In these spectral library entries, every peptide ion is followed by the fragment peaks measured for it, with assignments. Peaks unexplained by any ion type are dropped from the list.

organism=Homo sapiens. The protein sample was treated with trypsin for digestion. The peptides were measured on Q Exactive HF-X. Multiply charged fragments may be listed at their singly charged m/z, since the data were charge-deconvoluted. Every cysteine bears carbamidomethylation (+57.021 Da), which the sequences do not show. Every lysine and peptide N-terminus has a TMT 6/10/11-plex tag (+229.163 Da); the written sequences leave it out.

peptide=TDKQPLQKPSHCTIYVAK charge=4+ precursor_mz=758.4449
pic 110.071 / 10 <immonium H>
pic 136.076 / 5 <immonium Y>
pic 230.171 / 67 <cleaved tag>
pic 376.277 / 28 <y1>
pic 446.246 / 21 <b2>
pic 447.314 / 54 <y2>
pic 546.383 / 35 <y3>
pic 709.447 / 54 <y4>
pic 803.505 / 11 <b3>
pic 822.531 / 14 <y5>
pic 903.568 / 20 <a4>
pic 923.580 / 14 <y6>
pic 931.564 / 39 <b4>
pic 1028.616 / 5 <b5>
pic 1083.610 / 15 <y7>
pic 1113.705 / 9 <a6>
pic 1141.701 / 16 <b6>
pic 1404.754 / 10 <y10>
pic 1599.025 / 8 <a8>
pic 1627.020 / 37 <b8>
pic 1783.111 / 6 <a10>
pic 1811.104 / 11 <b10>
pic 1920.168 / 24 <a11>
pic 1948.165 / 33 <b11>
pic 2080.199 / 39 <a12>
pic 2100.215 / 24 <y14>
pic 2108.198 / 24 <b12>
pic 2181.247 / 23 <a13>
pic 2191.228 / 28 <b13-18>
pic 2209.243 / 32 <b13>
pic 2294.330 / 23 <a14>
pic 2304.313 / 9 <b14-18>
pic 2322.327 / 20 <b14>
pic 2457.396 / 9 <a15>
pic 2485.391 / 15 <b15>
pic 3030.776 / 100 <prec>
How sure: 0.99

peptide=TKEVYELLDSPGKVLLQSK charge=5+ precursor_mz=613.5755
pic 101.071 / 2 <immonium Q>
pic 102.055 / 4 <immonium E>
pic 136.076 / 5 <immonium Y>
pic 229.119 / 3 <internal-EV>
pic 230.171 / 23 <cleaved tag>
pic 376.277 / 21 <y1>
pic 415.288 / 2 <internal-GK>
pic 463.309 / 25 <y2>
pic 512.342 / 17 <internal-PGK>
pic 573.358 / 5 <y3-18>
pic 574.341 / 6 <y3-17>
pic 591.368 / 20 <y3>
pic 599.373 / 3 <internal-SPGK>
pic 611.409 / 9 <internal-PGKV>
pic 704.452 / 7 <y4>
pic 724.494 / 5 <internal-PGKVL>
pic 789.525 / 2 <a3>
pic 817.520 / 12 <b3>
pic 817.535 / 3 <y5>
pic 888.598 / 6 <a4>
pic 916.589 / 21 <b4>
pic 1051.658 / 6 <a5>
pic 1079.653 / 27 <b5>
pic 1179.698 / 8 <y17-18^2+>
pic 1208.697 / 100 <b6>
pic 1293.786 / 6 <a7>
pic 1303.769 / 2 <b7-18>
pic 1321.781 / 52 <b7>
pic 1330.886 / 6 <y8>
pic 1427.939 / 28 <y9>
pic 1434.865 / 11 <b8>
pic 1514.973 / 8 <y10>
pic 1549.893 / 27 <b9>
pic 1611.984 / 2 <y11-18>
pic 1618.914 / 3 <b10-18>
pic 1630.000 / 9 <y11>
pic 1636.925 / 4 <b10>
pic 2130.249 / 6 <b13-18>
pic 2148.260 / 4 <b13>
pic 2247.327 / 4 <b14>
pic 2360.413 / 2 <b15>
How sure: 0.99

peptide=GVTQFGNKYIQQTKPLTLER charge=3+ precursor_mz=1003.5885
pic 112.087 / 1 <immonium R-17>
pic 175.119 / 19 <y1>
pic 230.171 / 27 <cleaved tag>
pic 287.192 / 6 <b1>
pic 304.162 / 2 <y2>
pic 358.266 / 6 <a2>
pic 386.261 / 7 <b2>
pic 417.247 / 2 <y3>
pic 487.309 / 4 <b3>
pic 518.295 / 2 <y4>
pic 587.374 / 1 <a4>
pic 615.368 / 5 <b4>
pic 728.432 / 11 <y6>
pic 762.435 / 2 <b5>
pic 933.501 / 1 <b7>
pic 1085.691 / 3 <y7>
pic 1186.739 / 4 <y8>
pic 1262.765 / 3 <a8>
pic 1290.760 / 6 <b8>
pic 1314.798 / 4 <y9>
pic 1425.829 / 6 <y10-17>
pic 1442.856 / 5 <y10>
pic 1453.824 / 9 <b9>
pic 1538.913 / 2 <y11-17>
pic 1555.942 / 3 <y11>
pic 1566.910 / 6 <b10>
pic 1694.968 / 4 <b11>
pic 1719.004 / 3 <y12>
pic 1823.027 / 2 <b12>
pic 2247.328 / 3 <y15>
pic 2253.338 / 2 <a14>
pic 2281.334 / 5 <b14>
pic 2394.399 / 3 <y16>
pic 2491.469 / 1 <b16>
pic 2522.458 / 2 <y17>
pic 2623.500 / 5 <y18>
pic 2705.595 / 1 <b18>
pic 2834.635 / 3 <b19>
pic 3008.760 / 100 <prec>
How sure: 0.99

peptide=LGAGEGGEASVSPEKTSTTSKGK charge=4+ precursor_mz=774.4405
pic 102.055 / 1 <immonium E>
pic 230.171 / 12 <cleaved tag>
pic 244.093 / 1 <internal-GEG>
pic 315.260 / 2 <a1>
pic 343.255 / 3 <b1>
pic 400.277 / 2 <b2>
pic 433.298 / 2 <y2>
pic 471.314 / 2 <b3>
pic 528.336 / 1 <b4>
pic 657.379 / 4 <b5>
pic 714.401 / 3 <b6>
pic 771.422 / 4 <b7>
pic 877.591 / 1 <y4>
pic 900.464 / 6 <b8>
pic 971.501 / 3 <b9>
pic 978.637 / 1 <y5>
pic 1040.524 / 3 <b10-18>
pic 1058.535 / 4 <b10>
pic 1079.686 / 1 <y6>
pic 1157.604 / 1 <b11>
pic 1166.717 / 2 <y7>
pic 1244.635 / 2 <b12>
pic 1267.765 / 3 <y8>
pic 1625.024 / 5 <y9>
pic 1827.991 / 1 <b15>
pic 1851.121 / 21 <y11>
pic 1938.153 / 17 <y12>
pic 2037.223 / 4 <y13>
pic 2124.255 / 5 <y14>
pic 2195.292 / 5 <y15>
pic 2381.359 / 1 <y17>
pic 2438.375 / 4 <y18>
pic 2624.443 / 3 <y20>
pic 2752.501 / 5 <y22>
pic 3094.750 / 100 <prec>
How sure: 0.99

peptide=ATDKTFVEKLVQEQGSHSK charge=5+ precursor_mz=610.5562
pic 101.071 / 11 <immonium Q>
pic 102.055 / 12 <immonium E>
pic 110.072 / 90 <immonium H>
pic 120.081 / 18 <immonium F>
pic 225.099 / 9 <internal-SH>
pic 230.171 / 87 <cleaved tag>
pic 301.208 / 7 <b1>
pic 376.277 / 47 <y1>
pic 463.309 / 100 <y2>
pic 517.283 / 18 <b3>
pic 582.358 / 20 <y3-18>
pic 600.368 / 54 <y3>
pic 607.156 / 10 <prec-17^5+>
pic 607.355 / 11 <prec-17^5+ M+1>
pic 607.556 / 6 <prec-17^5+ M+2>
pic 687.399 / 12 <y4>
pic 744.422 / 21 <y5>
pic 855.453 / 12 <y6-17>
pic 975.589 / 13 <b5>
pic 1122.660 / 20 <b6>
pic 1221.725 / 13 <b7>
pic 1350.771 / 12 <b8>
pic 1708.030 / 50 <b9>
pic 1793.121 / 15 <a10>
pic 1821.115 / 50 <b10>
pic 1892.192 / 10 <a11>
pic 1920.184 / 50 <b11>
pic 2048.244 / 36 <b12>
pic 2149.294 / 11 <a13>
pic 2177.288 / 38 <b13>
pic 2277.355 / 7 <a14>
pic 2305.341 / 15 <b14>
pic 2362.366 / 25 <b15>
pic 2421.403 / 11 <a16>
pic 2431.383 / 13 <b16-18>
pic 2449.400 / 13 <b16>
How sure: 0.99